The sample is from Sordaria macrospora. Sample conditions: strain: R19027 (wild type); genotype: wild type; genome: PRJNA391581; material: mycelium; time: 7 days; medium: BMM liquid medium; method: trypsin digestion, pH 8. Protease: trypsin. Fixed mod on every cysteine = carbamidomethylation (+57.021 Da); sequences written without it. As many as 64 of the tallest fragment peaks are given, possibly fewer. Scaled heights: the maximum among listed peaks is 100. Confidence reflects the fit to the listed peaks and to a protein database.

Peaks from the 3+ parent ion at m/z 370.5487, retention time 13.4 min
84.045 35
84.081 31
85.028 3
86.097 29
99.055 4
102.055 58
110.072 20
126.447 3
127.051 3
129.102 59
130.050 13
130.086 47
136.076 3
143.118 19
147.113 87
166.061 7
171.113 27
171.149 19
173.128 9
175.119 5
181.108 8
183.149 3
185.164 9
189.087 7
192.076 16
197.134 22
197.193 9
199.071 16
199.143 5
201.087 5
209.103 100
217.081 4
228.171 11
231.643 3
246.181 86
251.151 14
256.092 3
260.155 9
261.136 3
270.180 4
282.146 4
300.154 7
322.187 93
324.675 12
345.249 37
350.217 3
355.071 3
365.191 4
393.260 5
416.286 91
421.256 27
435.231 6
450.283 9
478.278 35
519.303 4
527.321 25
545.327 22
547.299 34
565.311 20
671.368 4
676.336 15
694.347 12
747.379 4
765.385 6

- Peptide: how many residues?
  The peptide is 11 residues long.

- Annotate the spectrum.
  84.05 E-H2O immonium
84.08 K-NH3 immonium
86.10 L/I immonium
102.06 E immonium
110.07 H immonium
129.10 y1-H2O
130.09 y1-NH3
143.12 internal AV-CO
147.11 y1
171.11 internal AV
171.15 internal VV-CO
173.13 y3(2+)
181.11 a2
189.09 internal SE-CO
199.07 internal SE-H2O
199.14 internal VV
201.09 internal EA
209.10 b2
217.08 internal SE
228.17 y2-H2O
246.18 y2
251.15 internal HL
270.18 internal LVG
282.15 internal EAV-H2O
300.15 internal EAV
322.19 b3
345.25 y3
350.22 internal HLV
393.26 a4
416.29 y4
421.26 b4
450.28 a5
478.28 b5
527.32 y5-H2O
545.33 y5
547.30 b6-H2O
565.31 b6
671.37 y7-H2O
676.34 b7-H2O
694.35 b7
747.38 b8-H2O
765.39 b8

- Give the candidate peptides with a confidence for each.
  AHLVGSEAVVK 99%

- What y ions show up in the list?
  y1, y2, y3, y4 and y5.

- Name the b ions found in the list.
  b2, b3, b4, b5, b6, b7 and b8.

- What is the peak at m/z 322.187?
  m/z 322.187 is identified as b3, representing the first 3 residues (AHL), charge 1+.

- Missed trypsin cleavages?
  None present.